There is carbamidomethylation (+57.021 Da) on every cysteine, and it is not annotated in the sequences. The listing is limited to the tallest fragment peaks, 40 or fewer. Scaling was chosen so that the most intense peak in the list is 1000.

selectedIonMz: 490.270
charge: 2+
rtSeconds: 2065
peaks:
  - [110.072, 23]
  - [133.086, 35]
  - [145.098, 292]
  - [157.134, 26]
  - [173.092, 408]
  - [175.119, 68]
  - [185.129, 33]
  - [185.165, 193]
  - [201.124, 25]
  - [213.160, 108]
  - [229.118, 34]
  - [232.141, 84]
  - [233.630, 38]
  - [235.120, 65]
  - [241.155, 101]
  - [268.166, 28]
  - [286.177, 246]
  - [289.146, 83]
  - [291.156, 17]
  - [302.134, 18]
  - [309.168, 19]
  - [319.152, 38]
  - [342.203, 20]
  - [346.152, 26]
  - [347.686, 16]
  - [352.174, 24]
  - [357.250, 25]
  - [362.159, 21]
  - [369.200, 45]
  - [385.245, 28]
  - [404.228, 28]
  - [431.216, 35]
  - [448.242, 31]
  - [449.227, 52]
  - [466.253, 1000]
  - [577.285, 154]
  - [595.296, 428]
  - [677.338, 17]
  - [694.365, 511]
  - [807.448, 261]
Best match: TALVEPHGR [99%]
PTMs: none
Elemental formula: C42H70N14O13
Calculated monoisotopic mass: 978.5247 Da
Explained intensity: 93%
Cleavages seen: 7 of 8
Protein's organism: Homo sapiens
Observed mass: 978.525 Da
Residues whose order the peaks leave open: T1-A2
Fragment matches:
110.072 H immonium
145.098 a2
157.134 internal AL-CO
173.092 b2
175.119 y1
185.129 internal AL
185.165 internal LV-CO
201.124 internal VE-CO
213.160 internal LV
229.118 internal VE
232.141 y2
233.630 y4++
235.120 internal PH
268.166 b3-H2O
286.177 b3
289.146 y5-H2O++
342.203 internal LVE
347.686 y6++
352.174 y3-NH3
357.250 a4
369.200 y3
385.245 b4
404.228 y7++
448.242 y4-H2O
449.227 y4-NH3
466.253 y4
577.285 y5-H2O
595.296 y5
677.338 y6-NH3
694.365 y6
807.448 y7

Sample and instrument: The origin of the sample is Homo sapiens. For these spectra the fragmentation method was HCD.